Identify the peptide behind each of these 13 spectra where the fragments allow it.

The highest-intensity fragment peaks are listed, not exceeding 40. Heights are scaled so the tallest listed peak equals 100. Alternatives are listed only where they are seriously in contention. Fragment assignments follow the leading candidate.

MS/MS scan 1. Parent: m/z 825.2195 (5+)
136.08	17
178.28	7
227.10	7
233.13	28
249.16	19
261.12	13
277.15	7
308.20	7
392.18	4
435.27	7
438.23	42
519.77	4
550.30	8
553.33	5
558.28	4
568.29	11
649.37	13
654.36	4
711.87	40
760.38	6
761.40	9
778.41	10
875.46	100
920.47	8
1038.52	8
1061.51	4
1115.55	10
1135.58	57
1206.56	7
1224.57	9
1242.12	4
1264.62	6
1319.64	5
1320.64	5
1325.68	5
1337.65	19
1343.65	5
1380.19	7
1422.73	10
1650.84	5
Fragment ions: 435.27 is y3+ | 550.30 is y4+ | 649.37 is y5+ | 778.41 is y6+ | 875.46 is y7+ | 438.23 is y7++ | 1038.52 is y8+ | 519.77 is y8++ | 1135.58 is y9+ | 568.29 is y9++ | 1264.62 is y10+ | 277.15 is b2+ | 392.18 is b3+ | 1224.57 is b11+ | 1337.65 is b12+ | 1380.19 is b25++ | 920.47 is b25+++ | 1206.56 is b11-H2O+ | 1319.64 is b12-H2O+ | 1320.64 is b12-NH3+ | 249.16 is a2+ | 227.10 is internal EP | 233.13 is internal PY-CO | 261.12 is internal PY | 308.20 is internal LPP | 136.08 is Y immonium
Assignment: YLDSVTNKDSTLPPIPHLHSLLSDDVEPYPEVDIFR
P(correct): 90%
Not ruled out: -
Monoisotopic mass: 4121.0633 Da; Mass error: -0.5 ppm; Share of listed intensity explained: 78%; Bonds covered: 13 of 35

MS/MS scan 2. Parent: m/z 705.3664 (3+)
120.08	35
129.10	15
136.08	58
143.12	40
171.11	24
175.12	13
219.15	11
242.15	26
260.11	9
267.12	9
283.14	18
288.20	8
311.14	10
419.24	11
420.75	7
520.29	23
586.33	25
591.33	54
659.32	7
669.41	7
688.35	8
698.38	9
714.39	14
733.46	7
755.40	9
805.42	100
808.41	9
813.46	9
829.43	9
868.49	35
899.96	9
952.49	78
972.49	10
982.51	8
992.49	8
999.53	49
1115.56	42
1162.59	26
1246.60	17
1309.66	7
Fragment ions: 175.12 is y1+ | 288.20 is y2+ | 419.24 is y3+ | 520.29 is y4+ | 591.33 is y5+ | 805.42 is y7+ | 952.49 is y8+ | 1115.56 is y9+ | 1246.60 is y10+ | 972.49 is y17++ | 171.11 is b2+ | 242.15 is b3+ | 698.38 is b7+ | 755.40 is b8+ | 868.49 is b9+ | 999.53 is b10+ | 1162.59 is b11+ | 1309.66 is b12+ | 688.35 is y6-H2O+ | 982.51 is b10-NH3+ | 143.12 is a2+ | 283.14 is internal YF-CO | 311.14 is internal YF | 120.08 is F immonium | 136.08 is Y immonium
Assignment: GIAVDKNGLMYFVDATMIR
P(correct): 99%
Not ruled out: -
Monoisotopic mass: 2113.0700 Da; Mass error: +3.5 ppm; Share of listed intensity explained: 82%; Bonds covered: 13 of 18

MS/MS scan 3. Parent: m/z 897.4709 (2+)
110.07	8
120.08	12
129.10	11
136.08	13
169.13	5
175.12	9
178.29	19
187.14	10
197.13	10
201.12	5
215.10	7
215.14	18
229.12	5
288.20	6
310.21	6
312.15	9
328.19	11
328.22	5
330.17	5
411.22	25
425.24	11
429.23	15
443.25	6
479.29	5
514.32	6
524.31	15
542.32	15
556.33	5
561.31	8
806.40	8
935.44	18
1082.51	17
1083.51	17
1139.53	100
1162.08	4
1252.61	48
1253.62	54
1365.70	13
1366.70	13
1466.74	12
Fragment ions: 175.12 is y1+ | 288.20 is y2+ | 561.31 is y4+ | 806.40 is y6+ | 935.44 is y7+ | 1082.51 is y8+ | 1139.53 is y9+ | 1252.61 is y10+ | 1365.70 is y11+ | 1466.74 is y12+ | 215.10 is b2+ | 328.19 is b3+ | 429.23 is b4+ | 542.32 is b5+ | 411.22 is b4-H2O+ | 524.31 is b5-H2O+ | 514.32 is a5+ | 187.14 is internal IT-CO | 197.13 is internal IT-H2O | 201.12 is internal DI-CO | 215.14 is internal IT | 229.12 is internal DI | 310.21 is internal ITL-H2O | 312.15 is internal DIT-H2O | 328.22 is internal ITL | 330.17 is internal DIT | 443.25 is internal DITL | 120.08 is F immonium | 1083.51 is y8+ 13C | 1253.62 is y10+ 13C | 1366.70 is y11+ 13C
Assignment: VDITLLGFENMSWIR
P(correct): 99%
Not ruled out: -
Monoisotopic mass: 1792.9182 Da; Mass error: +5.0 ppm; Share of listed intensity explained: 86%; Bonds covered: 11 of 14

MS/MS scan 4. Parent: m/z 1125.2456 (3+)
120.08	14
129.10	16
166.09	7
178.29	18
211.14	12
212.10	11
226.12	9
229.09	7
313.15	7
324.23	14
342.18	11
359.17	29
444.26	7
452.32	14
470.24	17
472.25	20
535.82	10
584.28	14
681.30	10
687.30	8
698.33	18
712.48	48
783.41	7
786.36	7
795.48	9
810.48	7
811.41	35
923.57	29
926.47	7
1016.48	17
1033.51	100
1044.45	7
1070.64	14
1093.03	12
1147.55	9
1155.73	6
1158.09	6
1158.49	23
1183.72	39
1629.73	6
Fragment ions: 166.09 is y1+ | 1033.51 is y9+ | 1147.55 is y10+ | 712.48 is b6+ | 923.57 is b8+ | 1070.64 is b9+ | 535.82 is b9++ | 1183.72 is b10+ | 1016.48 is y9-NH3+ | 1155.73 is a10+ | 211.14 is internal PI | 212.10 is internal PN | 226.12 is internal PQ | 229.09 is internal NN | 313.15 is internal PQS | 324.23 is internal PII | 342.18 is internal NNL | 359.17 is internal PNF | 452.32 is internal LKPI | 470.24 is internal PPFQ | 472.25 is internal IPNF | 584.28 is internal PPFQN | 698.33 is internal PPFQNN | 120.08 is F immonium
Assignment: FLKPIIPNFLPQSTGSEVEENPPFQNNLGF
P(correct): 60%
Not ruled out: -

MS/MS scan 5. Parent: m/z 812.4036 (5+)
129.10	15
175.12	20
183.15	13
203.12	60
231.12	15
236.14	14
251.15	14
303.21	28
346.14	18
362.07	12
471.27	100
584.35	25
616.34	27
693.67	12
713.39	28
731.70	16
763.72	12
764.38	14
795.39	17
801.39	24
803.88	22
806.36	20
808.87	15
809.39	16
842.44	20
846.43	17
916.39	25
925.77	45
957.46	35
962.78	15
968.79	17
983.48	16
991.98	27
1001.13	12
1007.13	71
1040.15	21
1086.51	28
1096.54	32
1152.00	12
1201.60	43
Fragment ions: 175.12 is y1+ | 471.27 is y4+ | 236.14 is y4++ | 584.35 is y5+ | 713.39 is y6+ | 842.44 is y7+ | 957.46 is y8+ | 1086.51 is y9+ | 251.15 is b2+ | 693.67 is b17+++ | 1096.54 is b18++ | 763.72 is b19+++ | 1201.60 is b20++
Assignment: LHHIMNHQC[+57.0215]QLKEPSQPLPLPSEGSLEDEELPAQR
P(correct): 90%
Not ruled out: -
Monoisotopic mass: 4056.9786 Da; Mass error: +0.7 ppm; Share of listed intensity explained: 38%; Bonds covered: 12 of 34

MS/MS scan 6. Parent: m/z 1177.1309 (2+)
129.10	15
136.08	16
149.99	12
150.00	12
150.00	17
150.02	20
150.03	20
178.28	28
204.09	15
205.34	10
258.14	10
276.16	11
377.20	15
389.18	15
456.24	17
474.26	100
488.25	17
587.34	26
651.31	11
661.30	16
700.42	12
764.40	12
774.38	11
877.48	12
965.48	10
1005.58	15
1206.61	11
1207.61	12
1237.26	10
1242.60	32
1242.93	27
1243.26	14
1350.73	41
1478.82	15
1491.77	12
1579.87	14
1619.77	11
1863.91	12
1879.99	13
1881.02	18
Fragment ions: 276.16 is y2+ | 377.20 is y3+ | 474.26 is y4+ | 587.34 is y5+ | 700.42 is y6+ | 1350.73 is y11+ | 1478.82 is y12+ | 1579.87 is y13+ | 661.30 is b6+ | 774.38 is b7+ | 1879.99 is b16+ | 129.10 is y1-H2O+ | 258.14 is y2-H2O+ | 456.24 is y4-H2O+ | 488.25 is internal PNYL | 651.31 is internal PNYLY | 764.40 is internal PNYLYL | 136.08 is Y immonium
Assignment: SLTETELTKPNYLYLLPTEK
P(correct): 90%
Not ruled out: -
Monoisotopic mass: 2352.2464 Da; Mass error: +0.3 ppm; Share of listed intensity explained: 52%; Bonds covered: 9 of 19

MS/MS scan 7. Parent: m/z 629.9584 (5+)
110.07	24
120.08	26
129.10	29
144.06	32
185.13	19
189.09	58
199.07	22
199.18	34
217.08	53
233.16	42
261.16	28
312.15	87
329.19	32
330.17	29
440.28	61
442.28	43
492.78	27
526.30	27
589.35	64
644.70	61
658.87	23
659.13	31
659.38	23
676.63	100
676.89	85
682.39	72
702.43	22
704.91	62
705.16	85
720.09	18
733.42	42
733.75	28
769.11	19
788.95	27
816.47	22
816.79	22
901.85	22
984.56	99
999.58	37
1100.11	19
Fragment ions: 329.19 is y3+ | 442.28 is y4+ | 589.35 is y5+ | 702.43 is y6+ | 816.47 is y7+ | 984.56 is y9+ | 492.78 is y9++ | 788.95 is y14++ | 526.30 is y14+++ | 816.79 is y22+++ | 901.85 is y25+++ | 217.08 is b2+ | 330.17 is b3+ | 199.07 is b2-H2O+ | 312.15 is b3-H2O+ | 189.09 is a2+ | 185.13 is internal LA | 233.16 is internal IF-CO | 261.16 is internal IF | 110.07 is H immonium | 120.08 is F immonium
Assignment: DTLLALAHLHSQGLVHLDVKPANIFLGPR
P(correct): 90%
Not ruled out: -
Monoisotopic mass: 3144.7560 Da; Mass error: -0.1 ppm; Share of listed intensity explained: 48%; Bonds covered: 11 of 28

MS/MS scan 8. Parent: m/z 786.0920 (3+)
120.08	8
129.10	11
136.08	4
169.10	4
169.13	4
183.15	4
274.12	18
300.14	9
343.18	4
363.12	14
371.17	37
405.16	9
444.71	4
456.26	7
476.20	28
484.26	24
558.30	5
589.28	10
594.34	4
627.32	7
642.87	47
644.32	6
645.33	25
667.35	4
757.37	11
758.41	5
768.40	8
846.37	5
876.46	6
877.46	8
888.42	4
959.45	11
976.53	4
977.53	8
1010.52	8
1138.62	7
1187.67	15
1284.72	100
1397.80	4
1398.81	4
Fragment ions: 977.53 is y8+ | 1187.67 is y10+ | 594.34 is y10++ | 1284.72 is y11+ | 642.87 is y11++ | 1397.80 is y12+ | 274.12 is b2+ | 405.16 is b3+ | 476.20 is b4+ | 589.28 is b5+ | 757.37 is b7+ | 888.42 is b8+ | 959.45 is b9+ | 129.10 is y1-H2O+ | 169.10 is internal PA | 300.14 is internal PAM | 363.12 is internal C[+57.0215]MA | 371.17 is internal PAMA | 484.26 is internal PAMAI | 667.35 is internal PPLIMD | 1398.81 is y12+ 13C
Assignment: IC[+57.0215]MAIPAMAIPPLIMDTLEKK
P(correct): 99%
Not ruled out: -
Monoisotopic mass: 2355.2438 Da; Mass error: +4.4 ppm; Share of listed intensity explained: 74%; Bonds covered: 10 of 20

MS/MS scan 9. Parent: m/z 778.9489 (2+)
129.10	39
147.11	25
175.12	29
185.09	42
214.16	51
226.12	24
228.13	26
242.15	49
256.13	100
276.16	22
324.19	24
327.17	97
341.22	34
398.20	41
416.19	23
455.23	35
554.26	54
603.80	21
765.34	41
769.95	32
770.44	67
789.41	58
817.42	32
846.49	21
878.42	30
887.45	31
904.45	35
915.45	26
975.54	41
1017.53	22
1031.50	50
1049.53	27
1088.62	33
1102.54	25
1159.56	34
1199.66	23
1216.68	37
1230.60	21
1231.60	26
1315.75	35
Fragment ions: 147.11 is y1+ | 276.16 is y2+ | 846.49 is y7+ | 975.54 is y8+ | 1088.62 is y9+ | 1216.68 is y10+ | 1315.75 is y11+ | 242.15 is b2+ | 341.22 is b3+ | 129.10 is y1-H2O+ | 1199.66 is y10-NH3+ | 324.19 is b3-NH3+ | 214.16 is a2+ | 769.95 is parent-H2O++ | 770.44 is parent-NH3++
Assignment: QLVQLETDLKIEK
P(correct): 99%
Not ruled out: -
Monoisotopic mass: 1555.8821 Da; Mass error: +0.7 ppm; Share of listed intensity explained: 36%; Bonds covered: 7 of 12

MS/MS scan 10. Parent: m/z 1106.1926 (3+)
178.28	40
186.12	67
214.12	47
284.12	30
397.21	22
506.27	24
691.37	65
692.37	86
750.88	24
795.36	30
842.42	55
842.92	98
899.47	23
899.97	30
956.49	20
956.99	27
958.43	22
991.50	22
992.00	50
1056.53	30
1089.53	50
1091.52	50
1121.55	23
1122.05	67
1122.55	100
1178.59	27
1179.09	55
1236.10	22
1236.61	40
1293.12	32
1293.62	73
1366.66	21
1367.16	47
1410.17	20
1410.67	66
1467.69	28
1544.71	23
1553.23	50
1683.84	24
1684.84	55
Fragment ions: 506.27 is y4+ | 795.36 is y7+ | 1683.84 is y16+ | 842.42 is y16++ | 991.50 is y19++ | 1121.55 is y21++ | 214.12 is b2+ | 186.12 is a2+ | 842.92 is y16++ 13C | 992.00 is y19++ 13C
Assignment: NVGNNSFNDIMEANLPSPSPKPTPSSDMTVR
P(correct): 60%
Not ruled out: -

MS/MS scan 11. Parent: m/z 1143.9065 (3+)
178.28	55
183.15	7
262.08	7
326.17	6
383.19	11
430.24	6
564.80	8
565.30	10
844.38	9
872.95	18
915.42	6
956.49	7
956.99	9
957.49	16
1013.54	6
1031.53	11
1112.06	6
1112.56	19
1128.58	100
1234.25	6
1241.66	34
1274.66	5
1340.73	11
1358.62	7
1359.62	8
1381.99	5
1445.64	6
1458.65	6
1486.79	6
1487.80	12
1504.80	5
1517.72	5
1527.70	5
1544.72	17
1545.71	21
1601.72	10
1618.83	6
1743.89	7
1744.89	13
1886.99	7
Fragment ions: 430.24 is y4+ | 1031.53 is y10+ | 1128.58 is y11+ | 564.80 is y11++ | 1241.66 is y12+ | 1340.73 is y13+ | 1618.83 is y15+ | 844.38 is b7+ | 915.42 is b8+ | 1358.62 is b12+ | 1445.64 is b13+ | 1544.72 is b14+ | 1601.72 is b15+ | 1527.70 is b14-NH3+ | 326.17 is internal PID | 383.19 is internal GPID | 565.30 is y11++ 13C | 1359.62 is b12+ 13C | 1545.71 is b14+ 13C
Assignment: SDEDRQLANSLESVGPIDYVLPSC[+57.0215]GIIASAPR
P(correct): 90%
Not ruled out: -
Monoisotopic mass: 3428.6882 Da; Mass error: +2.8 ppm; Share of listed intensity explained: 56%; Bonds covered: 12 of 31

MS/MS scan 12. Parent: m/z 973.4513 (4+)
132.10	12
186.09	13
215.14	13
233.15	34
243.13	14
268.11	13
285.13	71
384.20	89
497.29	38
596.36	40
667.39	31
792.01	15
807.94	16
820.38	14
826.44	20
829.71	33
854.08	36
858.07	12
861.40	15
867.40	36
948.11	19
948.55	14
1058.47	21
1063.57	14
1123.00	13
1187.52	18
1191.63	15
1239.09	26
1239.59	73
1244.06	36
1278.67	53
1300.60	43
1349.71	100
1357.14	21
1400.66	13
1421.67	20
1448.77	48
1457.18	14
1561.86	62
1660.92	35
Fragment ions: 132.10 is y1+ | 233.15 is y2+ | 1058.47 is b19++ | 1123.00 is b20++ | 1187.52 is b21++ | 792.01 is b21+++ | 1244.06 is b22++ | 829.71 is b22+++ | 1300.60 is b23++ | 867.40 is b23+++ | 1357.14 is b24++ | 1421.67 is b25++ | 948.11 is b25+++ | 1457.18 is b26++ | 215.14 is y2-H2O+
Assignment: GGSC[+57.0215]GLEHELSC[+57.0215]SKNEKELEELLLEASQESGQETL
P(correct): 90%
Not ruled out: -
Monoisotopic mass: 3889.7834 Da; Mass error: -1.9 ppm; Share of listed intensity explained: 28%; Bonds covered: 10 of 34

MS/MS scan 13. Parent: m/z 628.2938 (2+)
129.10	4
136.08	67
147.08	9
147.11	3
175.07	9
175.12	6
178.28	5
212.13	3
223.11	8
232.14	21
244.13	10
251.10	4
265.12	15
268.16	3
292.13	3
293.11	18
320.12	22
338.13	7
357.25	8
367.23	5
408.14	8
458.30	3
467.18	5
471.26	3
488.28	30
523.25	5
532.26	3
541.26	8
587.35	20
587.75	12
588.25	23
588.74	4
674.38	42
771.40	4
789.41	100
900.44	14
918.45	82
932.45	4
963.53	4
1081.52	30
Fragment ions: 147.11 is y1+ | 789.41 is y6+ | 467.18 is b4+ | 129.10 is y1-H2O+ | 136.08 is Y immonium
Assignment: STDYMNLHFK
P(correct): 35%
Not ruled out: -

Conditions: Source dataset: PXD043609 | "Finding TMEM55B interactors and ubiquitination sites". The sample analysed here came from Homo sapiens. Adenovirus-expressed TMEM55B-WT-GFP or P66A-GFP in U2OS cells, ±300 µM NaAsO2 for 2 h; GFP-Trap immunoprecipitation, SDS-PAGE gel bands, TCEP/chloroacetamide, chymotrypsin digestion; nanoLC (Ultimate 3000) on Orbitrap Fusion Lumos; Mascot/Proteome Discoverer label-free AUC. Sample conditions: strain: U2OS; material: cells; genotype: overexpression of TMEM55B-GFP; extract: GFP immunoprecipitation, gel bands. Acquisition: HCD on Orbitrap Fusion Lumos.